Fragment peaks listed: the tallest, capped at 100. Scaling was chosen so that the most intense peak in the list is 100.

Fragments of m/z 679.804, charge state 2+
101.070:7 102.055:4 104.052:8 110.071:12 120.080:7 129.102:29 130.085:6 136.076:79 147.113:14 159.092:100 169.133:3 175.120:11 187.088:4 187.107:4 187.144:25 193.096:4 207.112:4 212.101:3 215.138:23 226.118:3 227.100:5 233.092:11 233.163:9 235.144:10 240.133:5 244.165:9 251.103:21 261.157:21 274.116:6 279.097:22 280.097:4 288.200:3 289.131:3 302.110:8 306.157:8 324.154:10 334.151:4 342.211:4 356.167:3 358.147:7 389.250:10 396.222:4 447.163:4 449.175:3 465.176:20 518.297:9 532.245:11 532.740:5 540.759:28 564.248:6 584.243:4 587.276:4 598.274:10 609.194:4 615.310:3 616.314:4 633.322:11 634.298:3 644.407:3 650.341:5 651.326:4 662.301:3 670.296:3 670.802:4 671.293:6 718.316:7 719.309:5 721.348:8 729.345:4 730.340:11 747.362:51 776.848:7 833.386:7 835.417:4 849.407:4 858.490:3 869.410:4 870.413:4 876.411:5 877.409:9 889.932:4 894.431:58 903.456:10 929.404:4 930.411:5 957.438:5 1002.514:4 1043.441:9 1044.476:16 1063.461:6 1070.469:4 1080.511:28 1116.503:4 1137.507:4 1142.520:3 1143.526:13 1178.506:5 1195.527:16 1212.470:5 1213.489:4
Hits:
#1 YDWFNDEKNK | 99%
Formula: C62H83N15O20
Peak annotations: 102.055: Imm-E, 120.080: Imm-F, 129.102: y1-H2O, 130.085: y1-NH3, 136.076: Imm-Y, 147.113: y1, 159.092: Imm-W, 251.103: a2, 261.157: y2, 279.097: b2, 389.250: y3, 447.163: b3-H2O, 465.176: b3, 518.297: y4, 532.245: y8-NH3^2, 540.759: y8^2, 598.274: y9^2, 615.310: y5-H2O, 633.322: y5, 670.802: p-H2O^2, 671.293: p-NH3^2, 729.345: y6-H2O, 730.340: y6-NH3, 747.362: y6, 877.409: y7-NH3, 894.431: y7, 1080.511: y8, 1178.506: y9-NH3, 1195.527: y9

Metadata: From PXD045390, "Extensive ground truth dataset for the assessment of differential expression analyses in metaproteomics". enzyme=trypsin. Which instrument and fragmentation? Orbitrap Exploris 480 and HCD.